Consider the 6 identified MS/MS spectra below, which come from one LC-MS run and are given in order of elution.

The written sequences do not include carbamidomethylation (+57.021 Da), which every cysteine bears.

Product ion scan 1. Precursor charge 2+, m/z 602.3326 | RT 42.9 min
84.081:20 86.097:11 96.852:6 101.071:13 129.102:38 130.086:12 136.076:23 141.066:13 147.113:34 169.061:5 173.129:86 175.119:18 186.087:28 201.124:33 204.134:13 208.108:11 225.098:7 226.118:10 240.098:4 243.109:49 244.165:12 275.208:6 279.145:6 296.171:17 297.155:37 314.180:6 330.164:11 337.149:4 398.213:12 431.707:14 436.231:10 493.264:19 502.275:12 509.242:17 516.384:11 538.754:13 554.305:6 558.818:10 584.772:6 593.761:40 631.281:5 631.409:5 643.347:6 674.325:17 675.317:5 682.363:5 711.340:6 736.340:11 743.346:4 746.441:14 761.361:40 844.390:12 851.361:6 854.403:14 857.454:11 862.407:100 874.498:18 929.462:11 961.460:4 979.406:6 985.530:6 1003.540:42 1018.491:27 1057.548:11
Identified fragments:
84.08 → imm K-NH3
86.10 → imm L/I
101.07 → imm Q
129.10 → y1-H2O
130.09 → y1-NH3
147.11 → y1
173.13 → a2
201.12 → b2
275.21 → y2
330.16 → b3
493.26 → y8-H2O 2+
502.28 → y8 2+
516.38 → y4
558.82 → y9 2+
631.41 → y5
746.44 → y6
874.50 → y7
929.46 → b8
985.53 → y8-H2O
1003.54 → y8
1057.55 → b9
Candidate: SLEQDDKLKK
P(correct): 0.99
Bonds covered: 8 of 9
Protein's organism: Pseudomonas aeruginosa
Probably mixed in: ANGVTSFEGHGK [z=2] - b2 186.09, y2 204.13, b3 243.11, y4 398.21, y6 674.33, y7 761.36, y8 862.41, y10 1018.49

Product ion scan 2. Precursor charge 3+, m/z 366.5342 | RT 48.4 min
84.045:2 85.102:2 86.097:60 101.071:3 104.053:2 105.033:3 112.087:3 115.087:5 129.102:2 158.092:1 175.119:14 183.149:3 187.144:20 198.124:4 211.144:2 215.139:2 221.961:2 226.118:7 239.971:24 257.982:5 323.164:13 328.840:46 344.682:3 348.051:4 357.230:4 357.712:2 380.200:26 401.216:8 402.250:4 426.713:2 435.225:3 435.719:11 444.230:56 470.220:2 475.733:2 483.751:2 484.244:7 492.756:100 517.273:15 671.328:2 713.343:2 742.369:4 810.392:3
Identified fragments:
84.05 → imm E-H2O
86.10 → imm L/I
101.07 → imm Q
104.05 → imm M
112.09 → imm R-NH3
158.09 → y1-NH3
175.12 → y1
183.15 → a2
198.12 → internal PQ-CO
211.14 → b2
226.12 → internal PQ
328.84 → y8 3+
344.68 → y5 2+
380.20 → y6 2+
401.22 → y3
435.23 → y7-H2O 2+
435.72 → y7-NH3 2+
444.23 → y7 2+
483.75 → y8-H2O 2+
484.24 → y8-NH3 2+
492.76 → y8 2+
671.33 → y5-NH3
742.37 → y6-NH3
Candidate: LPQAMRPER
P(correct): 0.99
Bonds covered: 6 of 8
Protein's organism: Pseudomonas aeruginosa

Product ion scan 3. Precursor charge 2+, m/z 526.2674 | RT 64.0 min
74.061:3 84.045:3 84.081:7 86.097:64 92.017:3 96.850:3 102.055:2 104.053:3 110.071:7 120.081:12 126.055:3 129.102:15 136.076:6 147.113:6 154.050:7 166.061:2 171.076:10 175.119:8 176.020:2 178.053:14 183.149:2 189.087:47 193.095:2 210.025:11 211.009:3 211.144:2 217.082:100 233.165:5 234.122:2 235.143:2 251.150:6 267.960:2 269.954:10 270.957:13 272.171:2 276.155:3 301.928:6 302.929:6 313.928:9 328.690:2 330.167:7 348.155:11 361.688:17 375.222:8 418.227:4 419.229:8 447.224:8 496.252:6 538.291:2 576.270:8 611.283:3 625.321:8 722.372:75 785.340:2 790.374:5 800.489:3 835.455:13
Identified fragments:
84.05 → imm E-H2O
84.08 → imm K-NH3
86.10 → imm L/I
102.06 → imm E
129.10 → y1-H2O
136.08 → imm Y
147.11 → y1
183.15 → internal LP-CO
189.09 → a2
211.14 → internal LP
217.08 → b2
276.16 → y2
330.17 → b3
348.16 → internal PSY
361.69 → y6 2+
375.22 → y3
418.23 → y7 2+
447.22 → internal PSYV
538.29 → y4
576.27 → internal PSYVE
625.32 → y5
722.37 → y6
835.46 → y7
Candidate: SELPSYVEK
P(correct): 0.99
Bonds covered: 7 of 8
Protein's organism: Pseudomonas aeruginosa

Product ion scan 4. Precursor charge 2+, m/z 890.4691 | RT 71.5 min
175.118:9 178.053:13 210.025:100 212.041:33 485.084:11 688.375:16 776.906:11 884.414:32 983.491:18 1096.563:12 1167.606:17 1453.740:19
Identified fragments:
175.12 → y1
776.91 → y15 2+
884.41 → y8
983.49 → y9
1096.56 → y10
1167.61 → y11
1453.74 → y14
Candidate: GVAVSQAALVAHCQAAAR
P(correct): 0.90
Bonds covered: 7 of 17
Protein's organism: Pseudomonas aeruginosa

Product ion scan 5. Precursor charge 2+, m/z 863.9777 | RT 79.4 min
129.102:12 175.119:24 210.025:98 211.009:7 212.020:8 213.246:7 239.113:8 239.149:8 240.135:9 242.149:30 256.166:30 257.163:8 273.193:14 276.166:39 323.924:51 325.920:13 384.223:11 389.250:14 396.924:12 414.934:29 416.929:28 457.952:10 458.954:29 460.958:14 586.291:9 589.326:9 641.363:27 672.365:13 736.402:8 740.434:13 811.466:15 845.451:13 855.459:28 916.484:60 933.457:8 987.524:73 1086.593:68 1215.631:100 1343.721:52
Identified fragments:
175.12 → y1
242.15 → internal LQ
256.17 → b3
257.16 → internal QK
276.17 → y2
384.22 → b4
389.25 → y3
589.33 → y5
641.36 → b6
672.37 → y12 2+
736.40 → y13 2+
740.43 → b7
811.47 → b8
845.45 → y7
855.46 → precursor-NH3 2+
916.48 → y8
987.52 → y9
1086.59 → y10
1215.63 → y11
1343.72 → y12
Candidate: AALQKEVAAQQAELTR
P(correct): 0.99
Bonds covered: 11 of 15
Protein's organism: Pseudomonas aeruginosa

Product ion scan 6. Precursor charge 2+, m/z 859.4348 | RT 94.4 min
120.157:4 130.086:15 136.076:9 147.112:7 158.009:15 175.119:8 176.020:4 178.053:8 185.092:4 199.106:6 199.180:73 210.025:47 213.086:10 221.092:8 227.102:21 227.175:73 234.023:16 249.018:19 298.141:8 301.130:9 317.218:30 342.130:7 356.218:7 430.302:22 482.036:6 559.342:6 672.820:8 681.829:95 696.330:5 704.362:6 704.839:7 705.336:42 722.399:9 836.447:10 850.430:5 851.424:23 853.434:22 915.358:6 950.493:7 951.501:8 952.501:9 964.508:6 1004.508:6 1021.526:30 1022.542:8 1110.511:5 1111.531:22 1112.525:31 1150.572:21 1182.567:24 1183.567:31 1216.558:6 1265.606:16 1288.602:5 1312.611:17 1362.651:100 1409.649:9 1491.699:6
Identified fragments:
130.09 → y1-NH3
136.08 → imm Y
147.11 → y1
185.09 → internal PD-CO
199.11 → internal EP-CO
199.18 → a2
213.09 → internal PD
227.10 → internal EP
227.18 → b2
317.22 → y3
342.13 → internal EPD
356.22 → b3
430.30 → y4
559.34 → y5
672.82 → y12-H2O 2+
681.83 → y12 2+
836.45 → y7
850.43 → precursor-H2O 2+
964.51 → y8
1004.51 → y9-NH3
1021.53 → y9
1150.57 → y10
1265.61 → y11
1362.65 → y12
1491.70 → y13
Candidate: LLEPDEGQNYEIGIK
P(correct): 0.99
Bonds covered: 11 of 14
Protein's organism: Pseudomonas aeruginosa

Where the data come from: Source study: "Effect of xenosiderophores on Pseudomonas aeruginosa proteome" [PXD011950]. Sample source (organism): Pseudomonas aeruginosa PAO1. Cells lysed by sonication; protein precipitated with ammonium acetate in methanol, reduced, alkylated and digested with trypsin; nanoLC-MS/MS on an EASY-nLC 1000 with a Q Exactive Plus, label-free shotgun proteomics. Sample details: strain: PAO1; material: cell lysate; medium: iron-starvation medium. Enzyme: trypsin.